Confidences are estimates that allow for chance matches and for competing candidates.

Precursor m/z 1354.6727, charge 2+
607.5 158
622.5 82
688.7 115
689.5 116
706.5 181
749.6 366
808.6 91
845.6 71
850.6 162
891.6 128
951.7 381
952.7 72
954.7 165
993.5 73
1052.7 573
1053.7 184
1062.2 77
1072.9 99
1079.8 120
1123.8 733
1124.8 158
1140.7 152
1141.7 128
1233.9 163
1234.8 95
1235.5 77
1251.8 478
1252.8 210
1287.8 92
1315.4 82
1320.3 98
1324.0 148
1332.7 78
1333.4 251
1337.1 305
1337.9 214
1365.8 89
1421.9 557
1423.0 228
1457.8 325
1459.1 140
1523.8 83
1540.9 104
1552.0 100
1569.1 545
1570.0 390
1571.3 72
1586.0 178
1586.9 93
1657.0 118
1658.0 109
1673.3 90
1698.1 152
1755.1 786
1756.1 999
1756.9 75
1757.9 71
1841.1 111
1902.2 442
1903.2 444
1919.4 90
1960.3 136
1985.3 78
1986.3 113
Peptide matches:
#1 SKGGNYVTFGEFGLQATTTSWITSR	confident
PTMs: none; Elemental formula: C121H182N32O39; Calculated mass: 2707.3242 Da; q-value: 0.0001; Protein match: Large ribosomal subunit protein uL16 (rplP, A6QJ85); Taxon: Staphylococcus aureus; Measured neutral mass: 2707.331 Da; Residues the ladder does not order: S1-Y6, G13-L14, S20-R25
Peak labels:
607.5 158 b(6)
622.5 82 ?
688.7 115 ?
689.5 116 b(7)-NH3
706.5 181 b(7)
749.6 366 y(6)
808.6 91 ?
845.6 71 ?
850.6 162 y(7)
891.6 128 ?
951.7 381 y(8)
952.7 72 y(8) iso1
954.7 165 b(9)
993.5 73 ?
1052.7 573 y(9)
1053.7 184 y(9) iso1
1062.2 77 ?
1072.9 99 ?
1079.8 120 ?
1123.8 733 y(10)
1124.8 158 y(10) iso1
1140.7 152 b(11)
1141.7 128 b(11) iso1
1233.9 163 ?
1234.8 95 ?
1235.5 77 ?
1251.8 478 y(11)
1252.8 210 y(11) iso1
1287.8 92 b(12)
1315.4 82 ?
1320.3 98 ?
1324.0 148 ?
1332.7 78 ?
1333.4 251 ?
1337.1 305 ?
1337.9 214 ?
1365.8 89 ?
1421.9 557 y(13)
1423.0 228 y(13) iso1
1457.8 325 b(14)
1459.1 140 ?
1523.8 83 ?
1540.9 104 ?
1552.0 100 y(14)-NH3
1569.1 545 y(14)
1570.0 390 y(14) iso1
1571.3 72 ?
1586.0 178 b(15)
1586.9 93 b(15) iso1
1657.0 118 b(16)
1658.0 109 b(16) iso1
1673.3 90 ?
1698.1 152 y(15)
1755.1 786 y(16)
1756.1 999 y(16) iso1
1756.9 75 ?
1757.9 71 ?
1841.1 111 b(18)-H2O
1902.2 442 y(17)
1903.2 444 y(17) iso1
1919.4 90 ?
1960.3 136 b(19)
1985.3 78 y(18)-H2O
1986.3 113 y(18)-H2O iso1

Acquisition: Source species: Staphylococcus aureus subsp. aureus str. Newman. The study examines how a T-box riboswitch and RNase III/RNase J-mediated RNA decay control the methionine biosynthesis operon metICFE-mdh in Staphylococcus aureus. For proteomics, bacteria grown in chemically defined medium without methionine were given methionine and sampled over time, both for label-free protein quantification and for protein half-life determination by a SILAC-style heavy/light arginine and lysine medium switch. Digestion of the proteins employed trypsin. These are CID spectra. The fragment scans are low resolution (about ±0.5 m/z).